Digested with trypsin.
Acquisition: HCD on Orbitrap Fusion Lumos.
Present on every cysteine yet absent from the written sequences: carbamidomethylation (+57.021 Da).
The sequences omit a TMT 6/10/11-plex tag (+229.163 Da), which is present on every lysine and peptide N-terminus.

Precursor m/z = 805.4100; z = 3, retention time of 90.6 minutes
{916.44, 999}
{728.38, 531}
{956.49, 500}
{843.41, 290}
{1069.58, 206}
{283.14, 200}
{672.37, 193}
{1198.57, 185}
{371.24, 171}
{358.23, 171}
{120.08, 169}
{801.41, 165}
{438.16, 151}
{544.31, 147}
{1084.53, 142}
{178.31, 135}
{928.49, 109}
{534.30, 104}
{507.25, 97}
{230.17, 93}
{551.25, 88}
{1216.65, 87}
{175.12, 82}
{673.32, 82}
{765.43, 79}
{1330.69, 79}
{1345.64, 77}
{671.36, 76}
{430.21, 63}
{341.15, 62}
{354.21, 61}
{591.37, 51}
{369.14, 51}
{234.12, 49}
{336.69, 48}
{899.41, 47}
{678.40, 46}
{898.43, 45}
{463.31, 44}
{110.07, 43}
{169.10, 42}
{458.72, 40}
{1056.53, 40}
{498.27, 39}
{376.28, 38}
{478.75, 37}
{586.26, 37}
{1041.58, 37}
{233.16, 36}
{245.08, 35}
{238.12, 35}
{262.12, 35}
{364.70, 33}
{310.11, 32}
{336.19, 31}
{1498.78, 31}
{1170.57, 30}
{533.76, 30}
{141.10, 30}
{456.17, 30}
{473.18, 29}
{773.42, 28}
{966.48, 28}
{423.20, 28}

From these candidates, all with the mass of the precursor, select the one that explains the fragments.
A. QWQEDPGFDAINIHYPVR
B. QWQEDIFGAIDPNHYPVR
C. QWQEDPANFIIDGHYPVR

The answer is QWQEDPANFIIDGHYPVR, option C.

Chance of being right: 99%
Peak annotations: 916.44 (b5) | 728.38 (y6) | 956.49 (y8) | 843.41 (y7) | 1069.58 (y9) | 283.14 (internal PAN) | 672.37 (b3) | 1198.57 (b8) | 371.24 (y3) | 358.23 (b1) | 120.08 (Imm-F) | 801.41 (b4) | 544.31 (b2) | 1084.53 (b7) | 534.30 (y4) | 230.17 (cleaved tag) | 1216.65 (y10) | 175.12 (y1) | 1330.69 (y11) | 1345.64 (b9) | 671.36 (y5) | 430.21 (internal PANF) | 354.21 (y3-NH3) | 234.12 (internal NF-CO) | 899.41 (b5-NH3) | 898.43 (b5-H2O) | 110.07 (Imm-H) | 169.10 (internal PA) | 1056.53 (a7) | 478.75 (y8++) | 245.08 (internal ED) | 262.12 (internal NF) | 364.70 (y6++) | 310.11 (internal DGH) | 336.19 (y5++) | 1498.78 (y13) | 1170.57 (a8) | 141.10 (internal PA-CO) | 473.18 (internal DGHY) | 773.42 (a4) | 423.20 (internal IDGH)